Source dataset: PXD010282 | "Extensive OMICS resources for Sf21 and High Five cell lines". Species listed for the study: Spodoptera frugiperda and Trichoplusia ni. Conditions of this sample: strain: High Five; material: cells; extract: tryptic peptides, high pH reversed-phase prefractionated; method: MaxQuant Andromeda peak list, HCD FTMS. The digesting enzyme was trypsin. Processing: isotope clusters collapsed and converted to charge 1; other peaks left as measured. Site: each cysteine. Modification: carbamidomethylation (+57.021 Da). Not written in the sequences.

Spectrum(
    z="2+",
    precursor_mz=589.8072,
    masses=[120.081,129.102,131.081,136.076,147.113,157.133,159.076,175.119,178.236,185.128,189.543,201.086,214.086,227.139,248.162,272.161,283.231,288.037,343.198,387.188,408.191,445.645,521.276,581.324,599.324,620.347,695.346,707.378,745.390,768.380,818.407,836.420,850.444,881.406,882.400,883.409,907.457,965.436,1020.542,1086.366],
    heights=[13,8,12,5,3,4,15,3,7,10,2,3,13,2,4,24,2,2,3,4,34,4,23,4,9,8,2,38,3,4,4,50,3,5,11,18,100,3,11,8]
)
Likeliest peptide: SAIAESVICTK [very high]
Chemical formula: C49H87N13O18S
Theoretical neutral mass: 1177.6013 Da
Intensity explained: 74%
Bonds covered: 9 of 10
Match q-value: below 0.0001
Order taken from the database: S1-A2
Ions assigned: y1-18 = 129.102; a2 = 131.081; y1 = 147.113; int AI-28 = 157.133; b2 = 159.076; int AI = 185.128; int AE = 201.086; y2 = 248.162; b3 = 272.161; b4 = 343.198; int AESV = 387.188; y3 = 408.191; y4 = 521.276; y5 = 620.347; y6 = 707.378; y7-18 = 818.407; y7 = 836.420; y8 = 907.457; y9 = 1020.542